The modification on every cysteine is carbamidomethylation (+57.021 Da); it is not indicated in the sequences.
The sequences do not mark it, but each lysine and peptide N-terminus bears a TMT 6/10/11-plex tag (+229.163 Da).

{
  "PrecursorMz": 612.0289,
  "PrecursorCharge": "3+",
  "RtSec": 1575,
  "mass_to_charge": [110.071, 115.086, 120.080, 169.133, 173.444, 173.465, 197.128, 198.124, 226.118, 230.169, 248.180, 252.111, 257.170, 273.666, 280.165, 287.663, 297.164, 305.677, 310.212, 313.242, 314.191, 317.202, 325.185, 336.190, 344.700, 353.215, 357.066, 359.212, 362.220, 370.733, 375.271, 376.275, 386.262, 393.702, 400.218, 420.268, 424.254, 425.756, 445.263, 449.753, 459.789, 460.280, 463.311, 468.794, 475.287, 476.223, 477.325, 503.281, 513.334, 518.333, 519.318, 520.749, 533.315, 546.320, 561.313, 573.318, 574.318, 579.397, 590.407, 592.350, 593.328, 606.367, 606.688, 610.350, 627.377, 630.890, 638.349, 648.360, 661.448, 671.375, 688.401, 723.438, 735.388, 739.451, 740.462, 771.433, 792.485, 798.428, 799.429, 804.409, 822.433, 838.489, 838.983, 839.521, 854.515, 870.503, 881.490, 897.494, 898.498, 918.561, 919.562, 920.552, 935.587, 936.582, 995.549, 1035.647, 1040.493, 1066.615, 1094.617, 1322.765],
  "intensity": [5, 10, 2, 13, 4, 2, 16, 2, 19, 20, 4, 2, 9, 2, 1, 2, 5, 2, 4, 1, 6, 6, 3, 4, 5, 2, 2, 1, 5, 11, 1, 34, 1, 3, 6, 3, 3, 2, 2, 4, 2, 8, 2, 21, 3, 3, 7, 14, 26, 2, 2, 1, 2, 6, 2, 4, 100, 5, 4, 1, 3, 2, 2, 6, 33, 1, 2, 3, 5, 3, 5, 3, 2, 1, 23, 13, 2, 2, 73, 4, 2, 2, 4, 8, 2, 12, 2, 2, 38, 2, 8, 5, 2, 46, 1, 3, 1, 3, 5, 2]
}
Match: SWAPQVPVLNHK
Estimated confidence: high, 99%
Other possibilities: none
Modifications: only the fixed ones
Chemical formula: C80[13C]8H138N20[15N]2O20
Precursor mass error: -1.0 ppm
Intensity explained: 80%
Bond coverage: 11 of 11
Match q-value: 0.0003
Precursor neutral mass: 1833.065 Da
Residues whose order the peaks leave open: none
What each peak is: 110.071 [Imm-H], 169.133 [internal-VP-CO], 197.128 [internal-VP], 198.124 [internal-PQ-CO], 226.118 [internal-PQ], 230.169 [whole tag], 252.111 [internal-NH], 257.170 [y2 2+], 305.677 [y3-NH3 2+], 310.212 [internal-PVL], 314.191 [y3 2+], 317.202 [b1], 325.185 [internal-PQV], 362.220 [y4-NH3 2+], 370.733 [y4 2+], 376.275 [y1], 420.268 [y5 2+], 424.254 [internal-QVPV], 460.280 [y6-NH3 2+], 468.794 [y6 2+], 475.287 [a2], 503.281 [b2], 513.334 [y2], 518.333 [y7 2+], 546.320 [a3], 561.313 [internal-PVLNH], 574.318 [b3], 610.350 [y3-NH3], 627.377 [y3], 630.890 [y9 2+], 671.375 [b4], 723.438 [y4-NH3], 740.462 [y4], 771.433 [a5], 799.429 [b5], 839.521 [y5], 870.503 [a6], 898.498 [b6], 919.562 [y6-NH3], 936.582 [y6], 995.549 [b7], 1035.647 [y7], 1094.617 [b8]

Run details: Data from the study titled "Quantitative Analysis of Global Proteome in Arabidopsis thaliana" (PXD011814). organism=Arabidopsis thaliana. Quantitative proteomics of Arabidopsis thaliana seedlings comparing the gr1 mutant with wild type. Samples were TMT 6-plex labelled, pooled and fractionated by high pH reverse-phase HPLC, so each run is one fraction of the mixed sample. Liquid nitrogen grinding, urea lysis, TCA precipitation, trypsin digestion, TMT 6-plex labelling, high pH RP-HPLC into 18 fractions, nanoLC-MS/MS on Q Exactive with EASY-nLC 1000. Conditions of this sample: material: seedling. The enzyme used for digestion was trypsin. Precursors were fragmented using HCD; instrument: Q Exactive.